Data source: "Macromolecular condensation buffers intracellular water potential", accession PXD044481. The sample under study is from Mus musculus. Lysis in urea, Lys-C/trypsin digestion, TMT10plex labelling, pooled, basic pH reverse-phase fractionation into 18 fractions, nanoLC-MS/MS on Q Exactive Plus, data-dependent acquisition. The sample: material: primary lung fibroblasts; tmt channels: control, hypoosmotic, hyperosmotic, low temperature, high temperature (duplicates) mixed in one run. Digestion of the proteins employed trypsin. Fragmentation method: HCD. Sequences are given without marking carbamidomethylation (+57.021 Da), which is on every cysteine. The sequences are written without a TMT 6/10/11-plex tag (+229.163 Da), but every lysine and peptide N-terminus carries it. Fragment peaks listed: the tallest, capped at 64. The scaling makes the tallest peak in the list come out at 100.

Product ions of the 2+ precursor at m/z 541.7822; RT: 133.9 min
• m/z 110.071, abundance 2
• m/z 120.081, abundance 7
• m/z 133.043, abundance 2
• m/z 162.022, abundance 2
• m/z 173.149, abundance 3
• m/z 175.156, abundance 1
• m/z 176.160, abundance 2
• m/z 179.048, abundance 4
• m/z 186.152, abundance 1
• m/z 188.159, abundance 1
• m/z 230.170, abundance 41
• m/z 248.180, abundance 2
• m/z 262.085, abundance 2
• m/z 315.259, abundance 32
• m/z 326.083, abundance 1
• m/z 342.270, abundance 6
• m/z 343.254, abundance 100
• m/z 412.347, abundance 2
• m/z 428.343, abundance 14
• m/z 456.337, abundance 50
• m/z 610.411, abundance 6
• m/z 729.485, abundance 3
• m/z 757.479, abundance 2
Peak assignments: 179.048: y1, 326.083: y2, 343.254: b1, 456.337: b2, 610.411: b4, 757.479: b5, 262.085: y2-CH4SO, 315.259: a1, 428.343: a2, 729.485: a5, 120.081: F immonium, 133.043: C(cam) immonium, 230.170: whole tag
First choice: IIPGFM(ox)C
Match probability: 0.99
Share of listed intensity explained: 92%
Backbone bonds with an ion: 5 of 6
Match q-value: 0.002
Observed mass: 1081.550 Da
Specificity: one end was not made by the enzyme
Order taken from the database: P3-G4